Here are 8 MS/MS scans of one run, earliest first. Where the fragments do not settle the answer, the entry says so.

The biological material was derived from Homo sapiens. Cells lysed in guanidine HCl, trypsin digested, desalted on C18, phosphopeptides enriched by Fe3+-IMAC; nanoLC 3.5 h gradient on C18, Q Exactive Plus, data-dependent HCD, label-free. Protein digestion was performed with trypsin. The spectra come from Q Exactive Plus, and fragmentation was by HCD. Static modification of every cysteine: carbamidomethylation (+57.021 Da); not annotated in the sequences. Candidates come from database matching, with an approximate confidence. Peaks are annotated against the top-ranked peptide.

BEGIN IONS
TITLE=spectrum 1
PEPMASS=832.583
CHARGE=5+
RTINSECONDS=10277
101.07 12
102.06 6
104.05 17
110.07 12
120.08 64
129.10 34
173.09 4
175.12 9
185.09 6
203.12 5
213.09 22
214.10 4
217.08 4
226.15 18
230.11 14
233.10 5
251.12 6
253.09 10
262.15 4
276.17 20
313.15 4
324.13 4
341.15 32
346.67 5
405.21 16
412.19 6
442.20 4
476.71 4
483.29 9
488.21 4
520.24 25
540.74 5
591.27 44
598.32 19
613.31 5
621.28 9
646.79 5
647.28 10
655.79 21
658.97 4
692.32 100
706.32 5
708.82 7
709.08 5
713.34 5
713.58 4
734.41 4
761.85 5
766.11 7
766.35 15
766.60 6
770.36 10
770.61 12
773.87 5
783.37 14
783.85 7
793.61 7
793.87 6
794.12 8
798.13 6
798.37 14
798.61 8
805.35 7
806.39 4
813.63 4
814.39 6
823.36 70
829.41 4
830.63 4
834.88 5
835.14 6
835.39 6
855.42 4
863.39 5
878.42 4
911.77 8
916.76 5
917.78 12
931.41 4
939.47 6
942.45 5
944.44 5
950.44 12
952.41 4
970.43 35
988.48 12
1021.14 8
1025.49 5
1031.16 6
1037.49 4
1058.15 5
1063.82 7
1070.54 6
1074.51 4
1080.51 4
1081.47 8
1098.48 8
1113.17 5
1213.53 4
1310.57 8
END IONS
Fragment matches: 692.32 is y6 | 823.36 is y7 | 120.08 is immonium F | 591.27 is y5 | 970.43 is y8 | 341.15 is int. PDQ | 520.24 is y4 | 213.09 is int. PD | 655.79 is y11^2 | 276.17 is y2 | 598.32 is b6 | 226.15 is b2 | 104.05 is immonium M | 405.21 is y3 | 101.07 is immonium Q | 110.07 is immonium H | 950.44 is b26^3 | 647.28 is y11-17^2 | 621.28 is b17^3 | 175.12 is y1 | 483.29 is b5 | 1021.14 is b28^3 | 1098.48 is y9 | 1081.47 is y9-17 | 1310.57 is y11 | 805.35 is y7-18 | 1063.82 is b29^3 | 102.06 is immonium E | 185.09 is int. PS | 412.19 is y7^2 | 540.74 is y9-18^2 | 646.79 is y11-18^2 | 233.10 is int. MT | 706.32 is y12^2 | 916.76 is b25^3 | 346.67 is y6^2 | 1213.53 is y10 | 931.41 is b17^2 | 952.41 is y8-18 | 1037.49 is b19^2 | 217.08 is int. ES | 488.21 is int. QEMV | 855.42 is b9 | 476.71 is y8-18^2 | 173.09 is int. TA | 658.97 is b18^3
Top candidate: KPSGLN[+0.9840]GEAS[+79.9663]KSQEMVHLVNKESSETPDQFMTADETR
Confidence: 90%
Competing matches: none in contention
PTMs: deamidation on N6 and phosphorylation on S10
Source protein: CD44 antigen (CD44, P16070)
Position in protein: 695-731

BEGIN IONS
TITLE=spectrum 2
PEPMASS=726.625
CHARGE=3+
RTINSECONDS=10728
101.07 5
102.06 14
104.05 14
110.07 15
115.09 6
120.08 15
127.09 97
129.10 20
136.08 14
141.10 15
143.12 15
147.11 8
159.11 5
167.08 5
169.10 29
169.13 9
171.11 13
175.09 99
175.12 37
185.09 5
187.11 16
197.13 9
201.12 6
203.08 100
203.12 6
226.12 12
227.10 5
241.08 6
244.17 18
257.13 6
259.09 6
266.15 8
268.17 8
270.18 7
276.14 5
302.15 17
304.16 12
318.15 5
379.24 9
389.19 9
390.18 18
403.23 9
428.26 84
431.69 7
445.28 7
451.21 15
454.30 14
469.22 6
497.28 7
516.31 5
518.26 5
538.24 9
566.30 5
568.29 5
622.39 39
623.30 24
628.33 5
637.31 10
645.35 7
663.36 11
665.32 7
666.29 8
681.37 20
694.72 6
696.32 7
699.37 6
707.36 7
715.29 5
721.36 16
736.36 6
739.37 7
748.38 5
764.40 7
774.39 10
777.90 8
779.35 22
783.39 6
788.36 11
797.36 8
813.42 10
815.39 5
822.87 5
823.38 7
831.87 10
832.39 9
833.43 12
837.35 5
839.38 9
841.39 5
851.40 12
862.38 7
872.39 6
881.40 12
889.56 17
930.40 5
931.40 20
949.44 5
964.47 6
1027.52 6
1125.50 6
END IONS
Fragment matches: 203.08 is b2 | 175.09 is a2 | 428.26 is y4 | 175.12 is y1 | 779.35 is y7 | 681.37 is y7-98 | 390.18 is y7^2 | 302.15 is b3 | 120.08 is immonium F | 110.07 is immonium H | 104.05 is immonium M | 839.38 is b8-98 | 389.19 is b4 | 431.69 is y8-98^2 | 497.28 is y5-98 | 862.38 is y8-98 | 469.22 is int. SPFH | 318.15 is int. MVS
Top candidate: AMVSPFHS[+79.9663]PPST[+79.9663]PSS[+79.9663]PGVR
Confidence: 65%
Competing matches: AMVSPFHSPPS[+79.9663]T[+79.9663]PSS[+79.9663]PGVR 10%; none of these 25%
Same sequence; the site is what is uncertain.

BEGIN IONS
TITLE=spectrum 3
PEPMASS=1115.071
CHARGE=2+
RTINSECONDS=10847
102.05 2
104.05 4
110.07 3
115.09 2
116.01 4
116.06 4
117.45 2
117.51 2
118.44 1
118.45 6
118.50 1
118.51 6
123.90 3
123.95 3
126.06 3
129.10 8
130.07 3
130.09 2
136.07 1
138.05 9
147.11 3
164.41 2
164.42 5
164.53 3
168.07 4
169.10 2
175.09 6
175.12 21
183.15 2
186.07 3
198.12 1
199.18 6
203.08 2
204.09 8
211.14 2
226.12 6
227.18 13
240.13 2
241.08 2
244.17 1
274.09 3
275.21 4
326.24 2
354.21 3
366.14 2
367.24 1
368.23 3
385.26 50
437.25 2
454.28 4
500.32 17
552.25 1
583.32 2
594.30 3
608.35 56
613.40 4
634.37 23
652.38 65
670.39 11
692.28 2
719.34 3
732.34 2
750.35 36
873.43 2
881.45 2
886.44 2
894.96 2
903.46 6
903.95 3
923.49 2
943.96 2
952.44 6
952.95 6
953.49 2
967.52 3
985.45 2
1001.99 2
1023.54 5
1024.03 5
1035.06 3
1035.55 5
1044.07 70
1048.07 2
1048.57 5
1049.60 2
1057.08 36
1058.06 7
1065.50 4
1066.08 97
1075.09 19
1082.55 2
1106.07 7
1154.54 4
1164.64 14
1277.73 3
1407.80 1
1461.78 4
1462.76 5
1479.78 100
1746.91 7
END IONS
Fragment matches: 1479.78 is b13 | 1066.08 is p-98^2 | 652.38 is y6-98 | 385.26 is y3 | 750.35 is y6 | 175.12 is y1 | 1164.64 is b10 | 227.18 is b2 | 1746.91 is b16-98 | 1106.07 is p-18^2 | 199.18 is a2 | 952.44 is y16^2 | 903.46 is y16-98^2 | 1462.76 is b13-17 | 454.28 is y4-98 | 1461.78 is b13-18 | 1065.50 is y9 | 967.52 is y9-98 | 368.23 is y3-17 | 1277.73 is b11 | 1049.60 is b9 | 732.34 is y6-18 | 102.05 is immonium E | 211.14 is int. PL | 1001.99 is y17^2 | 183.15 is int. PL-28 | 1082.55 is y10-98 | 326.24 is b3 | 552.25 is y4 | 367.24 is y3-18
Top candidate: IIVPLNNREN[+0.9840]ISDPTS[+79.9663]PLR
Confidence: 90%
Competing matches: none in contention
PTMs: deamidation on N10 and phosphorylation on S16
Source protein: Immunoglobulin J chain (JCHAIN, P01591)
Position in protein: 62-80

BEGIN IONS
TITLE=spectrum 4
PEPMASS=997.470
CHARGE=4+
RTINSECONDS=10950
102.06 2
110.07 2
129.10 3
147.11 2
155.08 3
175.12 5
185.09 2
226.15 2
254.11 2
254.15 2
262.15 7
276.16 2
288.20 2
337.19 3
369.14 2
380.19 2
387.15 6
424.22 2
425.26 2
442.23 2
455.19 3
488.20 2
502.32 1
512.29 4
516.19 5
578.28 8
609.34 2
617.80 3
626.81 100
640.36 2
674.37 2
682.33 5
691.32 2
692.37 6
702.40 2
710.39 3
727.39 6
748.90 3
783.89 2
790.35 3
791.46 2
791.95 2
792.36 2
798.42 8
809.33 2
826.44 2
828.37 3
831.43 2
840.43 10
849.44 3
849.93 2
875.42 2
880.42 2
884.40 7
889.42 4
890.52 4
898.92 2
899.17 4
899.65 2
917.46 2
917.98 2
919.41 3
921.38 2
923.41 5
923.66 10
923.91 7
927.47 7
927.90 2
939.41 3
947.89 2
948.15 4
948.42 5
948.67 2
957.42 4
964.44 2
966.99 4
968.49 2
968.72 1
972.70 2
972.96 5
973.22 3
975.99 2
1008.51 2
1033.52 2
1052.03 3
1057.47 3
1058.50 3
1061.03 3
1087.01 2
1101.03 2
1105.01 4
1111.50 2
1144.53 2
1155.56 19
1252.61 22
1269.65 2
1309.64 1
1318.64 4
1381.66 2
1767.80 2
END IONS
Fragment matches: 626.81 is y11^2 | 1252.61 is y11 | 1155.56 is y10 | 840.43 is b15-98^2 | 578.28 is y10^2 | 798.42 is y7 | 884.40 is y16^2 | 927.47 is y8 | 387.15 is int. PSSD | 727.39 is y6 | 516.19 is int. PSSDE | 175.12 is y1 | 682.33 is y12-18^2 | 1105.01 is y21^2 | 1318.64 is b25-98^2 | 512.29 is y4 | 889.42 is b15^2 | 966.99 is b18-98^2 | 790.35 is b7-98 | 1058.50 is y9 | 1061.03 is b20-98^2 | 617.80 is y11-18^2 | 155.08 is int. PG | 919.41 is y17-17^2 | 254.15 is int. PGV | 288.20 is y2 | 425.26 is y3 | 1033.52 is y29^3 | 442.23 is int. PGVTS | 102.06 is immonium E | 917.46 is b17-98^2 | 1381.66 is y12 | 380.19 is b4-98 | 783.89 is b14-98^2 | 185.09 is int. SP | 609.34 is b6-98 | 640.36 is y5 | 1767.80 is y16 | 1101.03 is b20-18^2 | 691.32 is y12^2 | 792.36 is y14^2 | 110.07 is immonium H | 880.42 is b15-18^2
Top candidate: NS[+79.9663]PVTKT[+79.9663]PPRDLPTIPGVTSPSSDEPPMEASQSHLR at M+1
Confidence: 55%
Competing matches: NS[+79.9663]PVTKTPPRDLPT[+79.9663]IPGVTSPSSDEPPMEASQSHLR at M+1 35%
Same sequence; the site is what is uncertain.
Source protein: Eukaryotic translation initiation factor 4E-binding protein 1 (EIF4EBP1, Q13541)
Position in protein: 64-99

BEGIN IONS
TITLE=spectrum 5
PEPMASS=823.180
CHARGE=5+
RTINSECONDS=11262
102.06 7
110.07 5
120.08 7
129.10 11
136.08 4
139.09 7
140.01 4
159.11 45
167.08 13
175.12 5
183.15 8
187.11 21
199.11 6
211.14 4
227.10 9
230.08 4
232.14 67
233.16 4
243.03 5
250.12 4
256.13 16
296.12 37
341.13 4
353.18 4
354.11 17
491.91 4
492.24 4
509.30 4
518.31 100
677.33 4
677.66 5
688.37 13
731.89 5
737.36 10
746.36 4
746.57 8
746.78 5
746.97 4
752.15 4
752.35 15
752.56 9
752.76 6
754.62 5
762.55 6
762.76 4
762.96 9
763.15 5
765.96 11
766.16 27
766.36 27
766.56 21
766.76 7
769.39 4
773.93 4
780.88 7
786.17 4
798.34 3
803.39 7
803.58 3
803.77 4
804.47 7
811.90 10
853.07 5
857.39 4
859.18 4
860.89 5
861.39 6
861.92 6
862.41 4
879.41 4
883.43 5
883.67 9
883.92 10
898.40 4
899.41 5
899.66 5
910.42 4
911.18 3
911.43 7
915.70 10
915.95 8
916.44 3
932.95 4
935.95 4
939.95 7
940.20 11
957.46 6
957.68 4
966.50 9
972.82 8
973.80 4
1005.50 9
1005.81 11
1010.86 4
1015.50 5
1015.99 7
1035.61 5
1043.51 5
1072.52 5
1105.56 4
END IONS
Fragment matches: 518.31 is y9^2 | 232.14 is y2 | 159.11 is a2 | 187.11 is b2 | 354.11 is b3 | 256.13 is b3-98 | 752.35 is y32^5 isotope | 688.37 is y12-98^2 | 811.90 is y14-98^2 | 737.36 is y12^2 | 966.50 is y17-98^2 | 227.10 is int. PE | 752.56 is y32^5 2nd isotope | 183.15 is int. PI-28 | 120.08 is immonium F | 102.06 is immonium E | 780.88 is y13^2 | 1015.99 is y17^2 isotope | 752.76 is y32^5 3rd isotope | 861.39 is y14^2 isotope | 199.11 is int. PE-28 | 175.12 is y1 | 110.07 is immonium H | 731.89 is y13-98^2 | 677.66 is y17^3 isotope | 1035.61 is y9 | 860.89 is y14^2 | 1015.50 is y17^2 | 492.24 is y12^3 isotope | 211.14 is int. PI | 910.42 is y15^2 | 752.15 is y32^5 | 353.18 is b4-98 | 491.91 is y12^3 | 677.33 is y17^3 | 230.08 is int. ND | 509.30 is y9-18^2
Top candidate: SVS[+79.9663]PESNDSISEELNHFKPIVCSPCT[+79.9663]PPKRLPDGR at M+2
Confidence: 80%
Competing matches: none of these 20%

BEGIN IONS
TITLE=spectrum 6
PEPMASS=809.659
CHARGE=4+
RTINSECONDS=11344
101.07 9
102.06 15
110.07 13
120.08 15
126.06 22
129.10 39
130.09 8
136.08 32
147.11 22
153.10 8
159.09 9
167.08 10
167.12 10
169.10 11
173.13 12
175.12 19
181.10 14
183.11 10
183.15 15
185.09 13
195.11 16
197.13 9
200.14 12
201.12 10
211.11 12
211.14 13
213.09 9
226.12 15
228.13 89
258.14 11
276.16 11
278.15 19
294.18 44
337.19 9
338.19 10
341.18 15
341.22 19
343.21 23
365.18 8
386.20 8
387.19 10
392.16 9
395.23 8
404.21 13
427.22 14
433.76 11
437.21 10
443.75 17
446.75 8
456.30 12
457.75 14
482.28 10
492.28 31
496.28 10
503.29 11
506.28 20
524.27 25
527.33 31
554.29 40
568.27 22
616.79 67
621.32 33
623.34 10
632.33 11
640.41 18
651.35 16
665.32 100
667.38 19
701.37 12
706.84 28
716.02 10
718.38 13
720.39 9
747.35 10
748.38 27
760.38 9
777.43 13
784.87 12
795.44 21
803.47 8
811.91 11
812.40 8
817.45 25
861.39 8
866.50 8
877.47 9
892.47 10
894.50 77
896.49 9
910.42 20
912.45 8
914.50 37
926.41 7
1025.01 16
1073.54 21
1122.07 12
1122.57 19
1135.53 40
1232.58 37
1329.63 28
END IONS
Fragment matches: 665.32 is y11^2 | 228.13 is b2 | 894.50 is b8 | 616.79 is y10^2 | 294.18 is int. VPP | 554.29 is int. PDKNV | 1135.53 is y9 | 129.10 is y1-18 | 1232.58 is y10 | 621.32 is int. PPPSIE | 136.08 is immonium Y | 492.28 is int. PPPSI | 1329.63 is y11 | 706.84 is y12-98^2 | 524.27 is int. PPSIE | 147.11 is y1 | 568.27 is y9^2 | 795.44 is b7 | 1073.54 is y19-98^2 | 910.42 is y7 | 1122.57 is y20-98^2 isotope | 341.22 is b3 | 1025.01 is y18-98^2 | 651.35 is int. PDKNVP | 195.11 is int. PP | 341.18 is int. PDK | 226.12 is int. PQ | 102.06 is immonium E | 183.15 is int. LP-28 | 427.22 is int. PSIE | 777.43 is b7-18 | 404.21 is y3 | 211.14 is int. LP | 185.09 is int. PS | 173.13 is int. SI-28 | 200.14 is a2 | 1122.07 is y20-98^2 | 211.11 is b2-17 | 811.91 is y14-98^2 | 503.29 is y4 | 632.33 is y5 | 276.16 is y2 | 258.14 is y2-18 | 496.28 is b9^2 | 747.35 is y6 | 167.08 is int. PS-18 | 201.12 is int. SI | 387.19 is y3-17 | 183.11 is int. SI-18 | 167.12 is int. PP-28 | 101.07 is immonium Q | 197.13 is int. VP | 213.09 is int. PD | 392.16 is int. PLT[+79.9663] | 395.23 is int. PPSI | 130.09 is y1-17 | 386.20 is y3-18
Top candidate: INLPDKNVPPPSIEPLT[+79.9663]PPPQYDEVQEK at M+1
Confidence: 95%
Competing matches: none in contention
PTMs: phosphorylation on T17
Source protein: Transmembrane protein 51 (TMEM51, Q9NW97)
Position in protein: 218-245

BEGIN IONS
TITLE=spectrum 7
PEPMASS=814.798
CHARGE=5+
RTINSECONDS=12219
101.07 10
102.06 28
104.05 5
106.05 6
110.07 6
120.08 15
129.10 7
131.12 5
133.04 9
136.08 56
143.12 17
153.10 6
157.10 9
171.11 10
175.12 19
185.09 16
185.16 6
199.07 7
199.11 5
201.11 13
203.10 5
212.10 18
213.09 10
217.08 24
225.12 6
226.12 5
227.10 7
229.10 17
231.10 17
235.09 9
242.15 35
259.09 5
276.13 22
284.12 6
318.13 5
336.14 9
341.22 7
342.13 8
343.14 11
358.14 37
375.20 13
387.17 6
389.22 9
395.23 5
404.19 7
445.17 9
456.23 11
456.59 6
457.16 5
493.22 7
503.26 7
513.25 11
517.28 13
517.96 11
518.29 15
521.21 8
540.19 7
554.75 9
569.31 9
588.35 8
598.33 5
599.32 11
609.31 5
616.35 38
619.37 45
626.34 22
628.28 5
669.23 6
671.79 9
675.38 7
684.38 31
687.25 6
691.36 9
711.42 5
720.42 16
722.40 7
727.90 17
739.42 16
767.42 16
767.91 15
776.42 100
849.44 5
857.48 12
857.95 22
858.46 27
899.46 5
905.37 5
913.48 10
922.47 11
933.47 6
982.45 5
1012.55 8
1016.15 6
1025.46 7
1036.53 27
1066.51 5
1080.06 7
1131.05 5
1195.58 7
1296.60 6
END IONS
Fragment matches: 776.42 is y14^2 | 136.08 is immonium Y | 619.37 is y5 | 616.35 is b5 | 358.14 is int. PME | 242.15 is b2 | 684.38 is y12^2 | 102.06 is immonium E | 858.46 is y15^2 isotope | 1036.53 is y18^2 | 276.13 is int. QF | 857.95 is y15^2 | 175.12 is y1 | 727.90 is y13^2 | 143.12 is int. GL-28 | 229.10 is int. PM | 767.42 is y14-18^2 | 720.42 is y6 | 185.09 is int. SP | 767.91 is y14-17^2 | 518.29 is y14^3 isotope | 120.08 is immonium F | 201.11 is int. PM-28 | 517.28 is b4 | 375.20 is int. FQV | 857.48 is y7 | 922.47 is y16^2 | 599.32 is b5-17 | 517.96 is y14^3 | 171.11 is int. GL | 913.48 is y16-18^2 | 101.07 is immonium Q | 691.36 is y18^3 | 389.22 is b3 | 133.04 is immonium C(cam) | 157.10 is int. SP-28 | 445.17 is int. SPME | 521.21 is int. PMEY | 588.35 is a5 | 1012.55 is b9 | 503.26 is int. QFQV | 675.38 is y12-18^2 | 404.19 is int. QFQ | 227.10 is int. PE | 284.12 is int. PEG | 110.07 is immonium H | 225.12 is b2-17 | 456.59 is y12^3 | 199.11 is int. PT | 899.46 is b8 | 104.05 is immonium M | 849.44 is y15-17^2 | 628.28 is int. PEGLCA | 598.33 is b5-18
Top candidate: LQFQVPEGLCASS[+79.9663]PTLTSPMEYPSPVNSLHTPPLHR at M+2
Confidence: 50%
Competing matches: LQFQVPEGLCAS[+79.9663]SPTLTSPMEYPSPVNSLHTPPLHR at M+2 15%; LQFQVPEGLCASSPTLTS[+79.9663]PMEYPSPVNSLHTPPLHR at M+2 15%; LQFQVPEGLCASSPT[+79.9663]LTSPMEYPSPVNSLHTPPLHR at M+2 5%; none of these 15%
Same sequence; the site is what is uncertain.
Source protein: Protein-tyrosine kinase 2-beta (PTK2B, Q14289)
Position in protein: 735-770

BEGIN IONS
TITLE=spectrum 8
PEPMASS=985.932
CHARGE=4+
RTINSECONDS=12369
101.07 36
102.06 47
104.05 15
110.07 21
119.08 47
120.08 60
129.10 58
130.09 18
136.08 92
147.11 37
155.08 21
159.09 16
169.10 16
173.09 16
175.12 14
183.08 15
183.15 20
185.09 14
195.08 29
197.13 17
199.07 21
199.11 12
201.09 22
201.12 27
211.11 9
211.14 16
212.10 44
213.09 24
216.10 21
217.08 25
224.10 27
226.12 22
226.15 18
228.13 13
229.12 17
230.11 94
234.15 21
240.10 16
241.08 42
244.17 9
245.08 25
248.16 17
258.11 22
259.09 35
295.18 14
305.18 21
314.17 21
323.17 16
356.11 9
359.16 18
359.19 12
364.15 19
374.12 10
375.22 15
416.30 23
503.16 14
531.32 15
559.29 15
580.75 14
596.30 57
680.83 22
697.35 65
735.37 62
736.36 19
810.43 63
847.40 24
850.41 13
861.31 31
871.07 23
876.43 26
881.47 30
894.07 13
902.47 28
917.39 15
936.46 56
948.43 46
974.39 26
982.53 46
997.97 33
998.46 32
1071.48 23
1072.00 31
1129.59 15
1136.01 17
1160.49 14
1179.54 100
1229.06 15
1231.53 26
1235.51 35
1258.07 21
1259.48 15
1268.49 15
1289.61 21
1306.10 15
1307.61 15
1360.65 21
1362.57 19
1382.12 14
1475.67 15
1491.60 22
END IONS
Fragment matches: 1179.54 is y20^2 | 230.11 is b2 | 120.08 is immonium F | 129.10 is y1-18 | 102.06 is immonium E | 948.43 is y16^2 | 212.10 is b2-18 | 147.11 is y1 | 101.07 is immonium Q | 997.97 is y17^2 | 861.31 is b7 | 902.47 is y7 | 974.39 is b8 | 213.09 is b2-17 | 847.40 is y14^2 | 871.07 is y23^3 | 1071.48 is y18^2 | 416.30 is y3 | 680.83 is y11^2 | 1360.65 is y11 | 1289.61 is y10 | 364.15 is int. SEF | 359.16 is b3 | 130.09 is y1-17 | 1136.01 is y19^2 | 1129.59 is y9 | 1306.10 is y23^2 | 1229.06 is y21^2 | 1475.67 is y12 | 531.32 is y4 | 503.16 is int. EDEE
Top candidate: TQEDEEEISTS[+79.9663]PGVSEFVSDAFDACNLNQEDLRK at M+1
Confidence: 75%
Competing matches: TQEDEEEIS[+79.9663]TSPGVSEFVSDAFDACNLNQEDLRK at M+1 15%; TQEDEEEIST[+79.9663]SPGVSEFVSDAFDACNLNQEDLRK at M+1 5%
Same sequence; the site is what is uncertain.
Source protein: Synapse-associated protein 1 (SYAP1, Q96A49)
Position in protein: 259-292